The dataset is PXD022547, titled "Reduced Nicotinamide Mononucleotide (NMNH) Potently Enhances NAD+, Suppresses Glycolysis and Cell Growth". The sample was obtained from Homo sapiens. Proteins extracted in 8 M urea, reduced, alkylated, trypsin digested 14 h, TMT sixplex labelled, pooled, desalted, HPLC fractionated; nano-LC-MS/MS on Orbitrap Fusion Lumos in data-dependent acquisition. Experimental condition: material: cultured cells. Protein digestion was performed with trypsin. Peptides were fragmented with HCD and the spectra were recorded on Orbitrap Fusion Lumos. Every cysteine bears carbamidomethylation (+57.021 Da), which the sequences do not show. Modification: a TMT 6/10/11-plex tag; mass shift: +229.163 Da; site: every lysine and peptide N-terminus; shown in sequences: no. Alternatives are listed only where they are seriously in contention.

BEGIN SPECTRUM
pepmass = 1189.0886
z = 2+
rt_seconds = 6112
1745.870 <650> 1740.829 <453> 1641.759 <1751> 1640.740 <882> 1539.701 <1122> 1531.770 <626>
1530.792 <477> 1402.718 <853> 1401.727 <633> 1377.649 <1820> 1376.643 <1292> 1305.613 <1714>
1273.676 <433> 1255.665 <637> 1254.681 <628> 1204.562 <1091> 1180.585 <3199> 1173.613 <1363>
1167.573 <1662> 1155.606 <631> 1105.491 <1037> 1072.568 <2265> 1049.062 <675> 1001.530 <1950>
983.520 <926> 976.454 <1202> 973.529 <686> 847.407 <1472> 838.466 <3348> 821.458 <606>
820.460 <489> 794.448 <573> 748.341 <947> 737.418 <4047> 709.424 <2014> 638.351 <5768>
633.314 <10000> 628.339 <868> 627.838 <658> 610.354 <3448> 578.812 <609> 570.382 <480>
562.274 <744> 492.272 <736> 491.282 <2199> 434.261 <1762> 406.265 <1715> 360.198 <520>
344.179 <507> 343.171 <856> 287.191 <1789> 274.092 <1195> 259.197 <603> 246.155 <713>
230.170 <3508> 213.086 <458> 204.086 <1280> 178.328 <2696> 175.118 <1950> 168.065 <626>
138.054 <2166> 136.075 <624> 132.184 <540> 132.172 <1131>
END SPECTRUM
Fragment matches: Y immonium (136.075); y1 (175.118); cleaved tag (230.170); y2 (246.155); a1 (259.197); b1 (287.191); y3-NH3 (343.171); y3 (360.198); a2 (406.265); b2 (434.261); b3 (491.282); y5 (562.274); a4 (610.354); y6 (633.314); b4 (638.351); a5 (709.424); b5 (737.418); y7 (748.341); b6-H2O (820.460); b6 (838.466); y8 (847.407); a7 (973.529); y9 (976.454); b7-H2O (983.520); b7 (1001.530); b8 (1072.568); y10 (1105.491); b9-H2O (1155.606); b9 (1173.613); precursor-NH3++ (1180.585); y11 (1204.562); b10-H2O (1254.681); y12 (1305.613); y13 (1376.643); y13 iso1 (1377.649); b11 (1401.727); b11 iso1 (1402.718); y14 (1539.701)
Leading candidate: GFGFVTYATVEEVDAAMNAR (99%)
Modifications: only the fixed ones
Monoisotopic mass: 2376.1623 Da
Error: +0.2 ppm
Matched intensity: 75%
Bonds covered: 18 of 19